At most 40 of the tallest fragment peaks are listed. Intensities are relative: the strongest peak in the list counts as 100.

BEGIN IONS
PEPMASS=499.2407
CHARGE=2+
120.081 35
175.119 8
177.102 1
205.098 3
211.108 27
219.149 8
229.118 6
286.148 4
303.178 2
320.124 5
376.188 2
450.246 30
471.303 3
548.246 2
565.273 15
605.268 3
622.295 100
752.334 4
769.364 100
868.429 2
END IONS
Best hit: (+42.01)-SVFGDFQR
Probability correct: 99%
Modifications: acetylation on the N-terminus | Elemental formula: C45H64N12O14 | Calculated monoisotopic mass: 996.4665 Da | Stretches of unproven order: none
Fragment ions:
  120.081 F immonium
  175.119 y1
  177.102 FG-CO internal
  205.098 FG internal
  211.108 b2-H2O
  229.118 b2
  286.148 y2-NH3
  303.178 y2
  320.124 FGD internal
  376.188 b3
  450.246 y3
  565.273 y4
  605.268 y5-NH3
  622.295 y5
  752.334 y6-NH3
  769.364 y6
  868.429 y7

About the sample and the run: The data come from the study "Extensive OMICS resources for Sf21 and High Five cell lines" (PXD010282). Organisms in this study: Spodoptera frugiperda and Trichoplusia ni. Cleaved with trypsin. Multiply charged fragments may be listed at their singly charged m/z, since the data were charge-deconvoluted.